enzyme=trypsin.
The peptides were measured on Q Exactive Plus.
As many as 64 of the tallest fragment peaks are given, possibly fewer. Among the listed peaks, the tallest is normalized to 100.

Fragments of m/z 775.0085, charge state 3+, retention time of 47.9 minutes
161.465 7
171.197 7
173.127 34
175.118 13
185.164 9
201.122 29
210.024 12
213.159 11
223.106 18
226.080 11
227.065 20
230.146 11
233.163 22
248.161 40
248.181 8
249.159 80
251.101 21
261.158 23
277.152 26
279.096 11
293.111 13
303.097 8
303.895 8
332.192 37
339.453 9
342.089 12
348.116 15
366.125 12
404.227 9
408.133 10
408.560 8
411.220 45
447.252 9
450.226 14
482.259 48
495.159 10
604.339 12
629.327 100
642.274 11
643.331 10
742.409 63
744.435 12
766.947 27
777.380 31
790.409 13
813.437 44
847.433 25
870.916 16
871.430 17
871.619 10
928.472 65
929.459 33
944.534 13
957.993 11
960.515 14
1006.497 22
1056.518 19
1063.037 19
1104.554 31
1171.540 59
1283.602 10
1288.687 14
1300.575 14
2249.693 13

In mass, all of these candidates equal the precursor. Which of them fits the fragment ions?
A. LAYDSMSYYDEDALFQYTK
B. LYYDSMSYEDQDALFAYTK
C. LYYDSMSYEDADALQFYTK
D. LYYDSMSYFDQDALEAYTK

B: LYYDSMSYEDQDALFAYTK.

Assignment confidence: 99%
Fragment annotation: 223.106 -> int(SY-28), 230.146 -> y2-18, 233.163 -> int(LF-28), 248.161 -> y2, 249.159 -> a2, 251.101 -> int(SY), 261.158 -> int(LF), 277.152 -> b2, 279.096 -> int(YD), 293.111 -> int(YE), 332.192 -> int(ALF), 348.116 -> int(YDS-18), 366.125 -> int(YDS), 411.220 -> y3, 482.259 -> y4, 629.327 -> y5, 642.274 -> b5, 742.409 -> y6, 813.437 -> y7, 928.472 -> y8, 1056.518 -> y9, 1171.540 -> y10